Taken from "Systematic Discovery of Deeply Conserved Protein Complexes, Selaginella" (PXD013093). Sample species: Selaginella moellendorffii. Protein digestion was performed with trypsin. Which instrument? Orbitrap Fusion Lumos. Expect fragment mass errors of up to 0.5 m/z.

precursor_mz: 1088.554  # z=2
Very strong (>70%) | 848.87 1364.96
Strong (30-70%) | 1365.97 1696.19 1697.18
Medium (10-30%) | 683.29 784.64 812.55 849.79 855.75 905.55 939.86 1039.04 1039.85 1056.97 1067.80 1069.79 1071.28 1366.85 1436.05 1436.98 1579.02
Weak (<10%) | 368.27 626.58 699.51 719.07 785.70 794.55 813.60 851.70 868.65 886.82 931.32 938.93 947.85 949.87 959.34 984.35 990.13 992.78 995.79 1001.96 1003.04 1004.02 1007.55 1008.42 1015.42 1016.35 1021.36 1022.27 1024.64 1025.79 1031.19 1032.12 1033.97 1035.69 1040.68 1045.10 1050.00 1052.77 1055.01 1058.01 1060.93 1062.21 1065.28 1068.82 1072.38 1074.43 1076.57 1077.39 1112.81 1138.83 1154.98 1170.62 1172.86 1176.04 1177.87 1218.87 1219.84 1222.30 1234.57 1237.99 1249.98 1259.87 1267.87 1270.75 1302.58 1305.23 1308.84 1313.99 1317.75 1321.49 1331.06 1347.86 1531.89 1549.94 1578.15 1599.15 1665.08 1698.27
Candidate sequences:
  FGYLPYAPEVEEHAIEAIK, 99%
Modifications: none | Chemical formula: C103H150N22O30 | Calculated monoisotopic mass: 2175.0888 Da | Explained intensity: 45% | Bond coverage: 10 of 18 | Residues whose order the peaks leave open: G2-Y3, E11-A17, I18-K19
Marked peaks: 368.27 [b3], 626.58 [y6-H2O], 683.29 [y12^2], 784.64 [a7], 794.55 [b7-H2O], 812.55 [b7], 813.60 [b7 13C], 848.87 [y15^2], 959.34 [b17^2], 1015.42 [y18^2], 1039.85 [y9], 1040.68 [y9 13C], 1138.83 [y10], 1267.87 [y11], 1347.86 [y12-NH3], 1364.96 [y12], 1365.97 [y12 13C], 1436.05 [y13], 1436.98 [y13 13C], 1599.15 [y14], 1696.19 [y15], 1697.18 [y15 13C]